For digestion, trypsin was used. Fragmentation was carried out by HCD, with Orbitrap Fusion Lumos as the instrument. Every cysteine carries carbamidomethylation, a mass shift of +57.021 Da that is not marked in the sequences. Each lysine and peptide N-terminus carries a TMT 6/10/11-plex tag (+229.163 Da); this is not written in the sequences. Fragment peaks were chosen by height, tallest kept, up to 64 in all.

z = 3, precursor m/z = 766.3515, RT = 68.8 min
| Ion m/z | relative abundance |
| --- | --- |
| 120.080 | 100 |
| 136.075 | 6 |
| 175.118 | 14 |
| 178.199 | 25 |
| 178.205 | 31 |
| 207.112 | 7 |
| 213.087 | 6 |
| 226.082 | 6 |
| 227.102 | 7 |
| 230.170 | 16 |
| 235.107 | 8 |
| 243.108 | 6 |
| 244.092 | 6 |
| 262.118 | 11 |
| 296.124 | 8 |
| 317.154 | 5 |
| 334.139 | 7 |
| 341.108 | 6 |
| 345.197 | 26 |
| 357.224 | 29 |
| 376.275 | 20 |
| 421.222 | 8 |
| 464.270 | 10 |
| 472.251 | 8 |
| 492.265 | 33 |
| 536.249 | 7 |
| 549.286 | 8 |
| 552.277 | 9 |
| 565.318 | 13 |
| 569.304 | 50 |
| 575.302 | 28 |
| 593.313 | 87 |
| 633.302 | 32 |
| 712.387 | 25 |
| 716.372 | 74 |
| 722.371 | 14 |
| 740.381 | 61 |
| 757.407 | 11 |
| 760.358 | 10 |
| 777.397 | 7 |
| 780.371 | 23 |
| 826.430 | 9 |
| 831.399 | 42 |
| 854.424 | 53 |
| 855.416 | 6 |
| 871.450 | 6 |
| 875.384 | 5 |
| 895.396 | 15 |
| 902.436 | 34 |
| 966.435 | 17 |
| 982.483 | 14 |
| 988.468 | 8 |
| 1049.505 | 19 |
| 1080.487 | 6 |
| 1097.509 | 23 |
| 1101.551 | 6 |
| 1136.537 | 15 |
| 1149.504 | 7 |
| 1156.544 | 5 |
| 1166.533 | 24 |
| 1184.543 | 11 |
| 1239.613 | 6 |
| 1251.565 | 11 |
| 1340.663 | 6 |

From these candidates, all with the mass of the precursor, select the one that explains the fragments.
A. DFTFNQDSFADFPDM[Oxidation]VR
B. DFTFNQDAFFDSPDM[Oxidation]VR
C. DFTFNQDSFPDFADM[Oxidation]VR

Result: A, DFTFNQDSFADFPDM[Oxidation]VR. Number of matched b and y ions: 16 for A, 12 for B and 12 for C.

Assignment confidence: very strong, 99%
Fragment matches:
- immonium F, 120.080
- y1, 175.118
- int SF-CO, 207.112
- int PD, 213.087
- whole tag, 230.170
- int SF, 235.107
- int NQ, 243.108
- int QD, 244.092
- int FN, 262.118
- y5^2, 317.154
- int FAD, 334.139
- b1, 345.197
- y3-CH4SO, 357.224
- y3, 421.222
- a2, 464.270
- y4-CH4SO, 472.251
- b2, 492.265
- y4, 536.249
- a3, 565.318
- y5-CH4SO, 569.304
- b3-H2O, 575.302
- b3, 593.313
- y5, 633.302
- a4, 712.387
- y6-CH4SO, 716.372
- b4-H2O, 722.371
- b4, 740.381
- y6, 780.371
- a5, 826.430
- y7-CH4SO, 831.399
- b5, 854.424
- y7, 895.396
- y8-CH4SO, 902.436
- y8, 966.435
- b6, 982.483
- y9-CH4SO, 1049.505
- b7-NH3, 1080.487
- b7, 1097.509
- y10-CH4SO, 1136.537
- a8, 1156.544
- b8-H2O, 1166.533
- b8, 1184.543
- y11-CH4SO, 1251.565